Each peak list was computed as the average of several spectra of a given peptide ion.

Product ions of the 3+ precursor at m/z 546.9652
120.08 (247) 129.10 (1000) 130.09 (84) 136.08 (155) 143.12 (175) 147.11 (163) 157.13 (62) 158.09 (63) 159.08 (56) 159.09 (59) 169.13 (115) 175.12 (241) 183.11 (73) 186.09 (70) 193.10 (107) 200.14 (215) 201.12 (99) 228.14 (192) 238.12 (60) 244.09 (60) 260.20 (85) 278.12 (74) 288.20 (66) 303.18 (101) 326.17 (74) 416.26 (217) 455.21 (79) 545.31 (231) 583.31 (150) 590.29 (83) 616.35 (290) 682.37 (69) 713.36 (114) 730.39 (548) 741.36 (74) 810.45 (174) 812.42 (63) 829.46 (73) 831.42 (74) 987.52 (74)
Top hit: (cam)-VAKPVEEVNAEIQR (prob. 0.95)
Mods: carbamidomethylation on the N-terminus
Cleavages seen: 8 of 13
Protein's organism: Escherichia coli
Order taken from the database: V1-A2, K3-E7
Matched peaks:
ion	m/z
y1	175.12
y2	303.18
y3	416.26
y4	545.31
y5	616.35
y6	730.39
y7	829.46
b2	228.14
b7	810.45
y1-NH3	158.09
y6-NH3	713.36
y7-NH3	812.42
a1	129.10
a2	200.14
internal NA	186.09
internal PVE	326.17
internal PVEE	455.21

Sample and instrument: This one is from Escherichia coli. The spectra were recorded with HCD fragmentation.